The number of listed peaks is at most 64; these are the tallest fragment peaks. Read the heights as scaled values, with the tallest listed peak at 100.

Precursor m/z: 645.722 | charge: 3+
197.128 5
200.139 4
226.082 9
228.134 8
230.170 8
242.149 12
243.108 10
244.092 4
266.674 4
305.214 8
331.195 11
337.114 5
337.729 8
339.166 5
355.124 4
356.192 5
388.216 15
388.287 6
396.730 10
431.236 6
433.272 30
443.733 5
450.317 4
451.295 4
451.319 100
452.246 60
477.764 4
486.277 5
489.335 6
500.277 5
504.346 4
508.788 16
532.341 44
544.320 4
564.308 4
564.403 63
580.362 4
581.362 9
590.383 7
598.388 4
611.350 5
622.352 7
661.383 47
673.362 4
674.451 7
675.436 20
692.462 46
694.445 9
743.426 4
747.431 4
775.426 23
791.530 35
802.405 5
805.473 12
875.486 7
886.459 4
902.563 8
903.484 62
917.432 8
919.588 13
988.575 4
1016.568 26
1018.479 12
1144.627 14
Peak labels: 451.319 y1 +K[+304.2071]; 564.403 y2 +L; 692.462 y3 +Q; 791.530 y4 +V; 919.588 y5 +Q; 433.272 b1 +[+304.2071]-Q; 532.341 b2 +V; 661.383 b3 +E; 775.426 b4 +N; 903.484 b5 +Q; 1016.568 b6 +L; 1144.627 b7 +Q; 674.451 y3-H2O; 675.436 y3-NH3; 902.563 y5-NH3; 743.426 y10-NH3++; 886.459 b5-NH3; 504.346 a2; 747.431 a4; 875.486 a5; 988.575 a6; 200.139 internal-QV-CO; 226.082 internal-EN-H2O; 228.134 internal-QV; 242.149 internal-QL; 243.108 internal-NQ; 244.092 internal-EN; 356.192 internal-NQL; 305.214 whole tag
Interpretation: [+304.2071]-QVENQLQVQLK[+304.2071] - 99%
PTMs: a TMTpro tag on the N-terminus and a TMTpro tag on K11
Matched intensity: 68%
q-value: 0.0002
Observed mass: 1934.144 Da
Order taken from the database: none

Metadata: This sample is of Homo sapiens origin. Experimental condition: strain: GSC456; material: glioblastoma stem cells; health: glioblastoma; fraction: 04. Proteolysis: trypsin. The peptide ions were fragmented by HCD; the mass spectrometer was Orbitrap Fusion Lumos.